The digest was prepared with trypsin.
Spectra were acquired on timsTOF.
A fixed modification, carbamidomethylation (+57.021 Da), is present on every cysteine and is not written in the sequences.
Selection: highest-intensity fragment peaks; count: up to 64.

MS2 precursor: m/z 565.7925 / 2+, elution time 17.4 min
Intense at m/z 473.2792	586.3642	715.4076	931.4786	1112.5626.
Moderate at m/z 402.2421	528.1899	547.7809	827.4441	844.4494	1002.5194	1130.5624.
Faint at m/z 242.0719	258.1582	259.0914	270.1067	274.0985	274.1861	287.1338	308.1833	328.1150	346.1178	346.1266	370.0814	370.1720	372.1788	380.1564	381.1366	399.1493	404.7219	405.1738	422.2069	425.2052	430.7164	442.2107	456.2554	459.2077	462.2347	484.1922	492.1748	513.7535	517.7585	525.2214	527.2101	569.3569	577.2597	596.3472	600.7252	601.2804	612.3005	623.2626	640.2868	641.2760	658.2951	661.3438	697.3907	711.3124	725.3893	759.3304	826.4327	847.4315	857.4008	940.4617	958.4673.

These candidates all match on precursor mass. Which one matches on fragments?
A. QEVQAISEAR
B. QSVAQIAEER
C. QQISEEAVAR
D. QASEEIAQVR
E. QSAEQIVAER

Final answer: D, QASEEIAQVR. The number of matched b and y ions is 2 for A, 1 for B, 1 for C, 11 for D and 4 for E.

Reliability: 0.99
Fragment ions: y2 274.1861 | y3 402.2421 | y4 473.2792 | y5 586.3642 | y6 715.4076 | y7 844.4494 | y8 931.4786 | y9 1002.5194 | b3 287.1338 | b6 658.2951 | b8 857.4008 | y4-NH3 456.2554 | y6-H2O 697.3907 | y7-H2O 826.4327 | b3-NH3 270.1067 | b4-NH3 399.1493 | b5-H2O 527.2101 | b5-NH3 528.1899 | b6-H2O 640.2868 | b6-NH3 641.2760 | internal-EE 259.0914 | internal-SEEI 459.2077